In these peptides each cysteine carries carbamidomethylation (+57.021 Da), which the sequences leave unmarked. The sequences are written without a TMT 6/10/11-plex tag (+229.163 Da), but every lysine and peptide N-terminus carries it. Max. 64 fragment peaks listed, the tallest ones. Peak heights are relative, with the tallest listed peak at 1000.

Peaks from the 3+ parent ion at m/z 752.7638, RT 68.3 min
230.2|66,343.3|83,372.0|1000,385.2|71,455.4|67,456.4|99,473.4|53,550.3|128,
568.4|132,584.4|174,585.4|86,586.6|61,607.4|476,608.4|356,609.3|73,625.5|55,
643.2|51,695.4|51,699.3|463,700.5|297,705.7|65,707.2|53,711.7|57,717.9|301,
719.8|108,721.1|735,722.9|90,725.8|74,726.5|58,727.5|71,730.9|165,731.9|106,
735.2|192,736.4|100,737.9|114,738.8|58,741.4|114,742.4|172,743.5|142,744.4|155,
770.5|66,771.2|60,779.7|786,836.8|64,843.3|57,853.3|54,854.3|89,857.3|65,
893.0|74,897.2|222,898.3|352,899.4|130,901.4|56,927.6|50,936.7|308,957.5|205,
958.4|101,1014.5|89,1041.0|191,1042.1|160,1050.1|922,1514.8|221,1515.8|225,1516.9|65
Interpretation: LIQDGSQNTNVDKPLR
Confidence in the match: almost certain, 99%
Modifications: only the fixed ones
Monoisotopic mass: 2255.2639 Da
Bonds covered: 7 of 15
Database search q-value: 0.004
Species: Homo sapiens
Observed mass: 2255.270 Da
Termini: one end was not made by the enzyme
Annotated peaks:
y(3) 385.2
y(4) 742.4
y(4)++ 372.0
y(12)++ 779.7
y(13)++ 836.8
y(14)++ 901.4
y(15)++ 957.5
b(1) 343.3
b(2) 456.4
b(3) 584.4
b(4) 699.3
b(6) 843.3
b(12) 1514.8
b(13)++ 936.7
y(12)-H2O++ 770.5
b(13)-H2O++ 927.6
b(3) 13C 585.4
b(12) 13C 1515.8

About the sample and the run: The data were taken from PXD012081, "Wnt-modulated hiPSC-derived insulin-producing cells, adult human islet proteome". Sampled organism(s): Homo sapiens. The sample: run type: fraction series; material: hiPSC-derived pancreatic endocrine cells and adult pancreatic islets (mixed in TMT pool); extract: basic pH reversed-phase peptide fraction. Digestion protease: trypsin. Instrument: Orbitrap Fusion, CID. Fragment tolerance: 0.5 m/z.